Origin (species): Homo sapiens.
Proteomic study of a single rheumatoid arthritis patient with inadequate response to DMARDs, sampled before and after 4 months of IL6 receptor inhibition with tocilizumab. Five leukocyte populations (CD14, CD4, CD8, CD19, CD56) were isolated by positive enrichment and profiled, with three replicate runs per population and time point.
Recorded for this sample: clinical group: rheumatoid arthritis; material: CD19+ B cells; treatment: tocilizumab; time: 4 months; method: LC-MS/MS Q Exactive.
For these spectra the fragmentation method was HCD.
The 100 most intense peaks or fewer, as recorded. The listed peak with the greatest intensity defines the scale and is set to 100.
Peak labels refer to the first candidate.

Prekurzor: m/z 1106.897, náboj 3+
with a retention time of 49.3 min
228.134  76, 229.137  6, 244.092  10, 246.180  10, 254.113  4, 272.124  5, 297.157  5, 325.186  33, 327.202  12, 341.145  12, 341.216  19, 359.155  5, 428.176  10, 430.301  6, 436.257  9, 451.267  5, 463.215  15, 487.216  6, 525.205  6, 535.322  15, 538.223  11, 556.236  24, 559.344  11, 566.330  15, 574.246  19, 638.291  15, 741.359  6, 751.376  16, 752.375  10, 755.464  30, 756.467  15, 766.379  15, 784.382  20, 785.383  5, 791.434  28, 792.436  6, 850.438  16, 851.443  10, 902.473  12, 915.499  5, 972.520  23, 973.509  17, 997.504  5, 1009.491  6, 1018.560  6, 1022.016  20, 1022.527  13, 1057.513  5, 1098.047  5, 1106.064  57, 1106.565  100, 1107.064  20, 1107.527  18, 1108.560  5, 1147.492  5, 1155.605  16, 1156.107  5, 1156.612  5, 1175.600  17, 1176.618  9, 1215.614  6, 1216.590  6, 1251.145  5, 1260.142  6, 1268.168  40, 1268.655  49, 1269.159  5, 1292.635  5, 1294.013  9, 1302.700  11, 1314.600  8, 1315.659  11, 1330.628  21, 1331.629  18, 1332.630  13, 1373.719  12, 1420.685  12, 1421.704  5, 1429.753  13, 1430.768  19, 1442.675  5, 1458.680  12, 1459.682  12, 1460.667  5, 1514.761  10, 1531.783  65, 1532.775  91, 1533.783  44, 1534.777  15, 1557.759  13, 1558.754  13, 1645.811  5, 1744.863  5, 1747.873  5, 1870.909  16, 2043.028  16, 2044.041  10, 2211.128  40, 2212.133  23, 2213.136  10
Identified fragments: {"228.134": "internal QV", "229.137": "internal QV 13C", "254.113": "b3-H2O", "272.124": "b3", "297.157": "internal PAQ", "325.186": "internal PQV", "341.145": "b4-H2O", "341.216": "y3", "359.155": "b4", "428.176": "b5-H2O", "436.257": "internal QPLP", "451.267": "y4-H2O", "487.216": "internal PSSSQ", "535.322": "internal PLPQV", "556.236": "b6-H2O", "566.330": "y5", "574.246": "b6", "766.379": "b8-H2O", "784.382": "b8", "785.383": "b8 13C", "791.434": "y7", "792.436": "y7 13C", "902.473": "y8-NH3", "973.509": "y17++", "1009.491": "b10", "1018.560": "y9", "1022.016": "y18++", "1108.560": "b11", "1155.605": "y10", "1156.612": "y10 13C", "1268.168": "y23++", "1302.700": "y11", "1373.719": "b14", "1430.768": "y12", "1514.761": "y13-NH3", "1531.783": "y13", "1532.775": "y13 13C", "1533.783": "y13 13C2", "1534.777": "y13 13C3", "1870.909": "b19-H2O", "2043.028": "y18", "2044.041": "y18 13C", "2211.128": "y20", "2212.133": "y20 13C", "2213.136": "y20 13C2"}
Top candidate: SPSSSQPLPQVPAPAQSQTQFHVQPQPQPKP
Probability: 99%
Modified residues: none; Monoisotopic mass: 3317.6793 Da; Matched intensity: 53%; Protein's organism: Homo sapiens